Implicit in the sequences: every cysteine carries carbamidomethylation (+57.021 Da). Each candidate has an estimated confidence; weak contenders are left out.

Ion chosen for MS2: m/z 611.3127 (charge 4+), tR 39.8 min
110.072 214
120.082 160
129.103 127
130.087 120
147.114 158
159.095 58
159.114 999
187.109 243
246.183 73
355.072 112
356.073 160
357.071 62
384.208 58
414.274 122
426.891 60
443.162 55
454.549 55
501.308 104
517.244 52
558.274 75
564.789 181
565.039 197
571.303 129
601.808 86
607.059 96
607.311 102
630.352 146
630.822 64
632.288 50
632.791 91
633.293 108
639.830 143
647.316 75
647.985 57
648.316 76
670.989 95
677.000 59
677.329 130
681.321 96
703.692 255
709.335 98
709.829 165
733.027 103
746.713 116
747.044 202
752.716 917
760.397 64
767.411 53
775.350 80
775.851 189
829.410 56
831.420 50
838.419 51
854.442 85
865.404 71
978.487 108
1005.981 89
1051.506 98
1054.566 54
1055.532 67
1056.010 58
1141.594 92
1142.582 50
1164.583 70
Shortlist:
1. SVFGERNFNIHSSISHESPAVK (prob. 0.99)
PTMs: none | Chemical formula: C107H164N32O34 | Theoretical neutral mass: 2441.2088 Da | Precursor mass error: +5.3 ppm | Explained intensity: 70% | Source protein: Cell division cycle 7-related protein kinase (CDC7, O00311) | Residues: 285-306 | Protein's organism: Homo sapiens | Observed mass: 2441.222 Da | Residues the ladder does not order: S1-V2, G4-N9, S13-I14
Labelled peaks: 110.072 [H immonium], 120.082 [F immonium], 129.103 [y1-H2O+], 130.087 [y1-NH3+], 147.114 [y1+], 159.114 [y3++], 187.109 [b2+], 246.183 [y2+], 384.208 [y7++], 414.274 [y4+], 426.891 [y12+++], 501.308 [y5+], 517.244 [b9-H2O++], 564.789 [y20++++], 565.039 [y20++++ iso1], 571.303 [y11++], 607.059 [precursor-NH3++++], 607.311 [precursor-NH3++++ iso1], 630.352 [y6+], 630.822 [y12-H2O++], 639.830 [y12++], 647.985 [b17+++], 648.316 [b17+++ iso1], 677.000 [b18+++], 677.329 [b18+++ iso1], 703.692 [y19+++], 733.027 [b20+++], 752.716 [y20+++], 767.411 [y7+], 829.410 [b15-H2O++], 838.419 [b15++], 854.442 [y8+], 1005.981 [b18-H2O++], 1051.506 [b9+], 1054.566 [y10+], 1141.594 [y11+], 1164.583 [b10+]

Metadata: The sample under study is from Homo sapiens. For digestion, trypsin was used. Note that fragmentation was by HCD.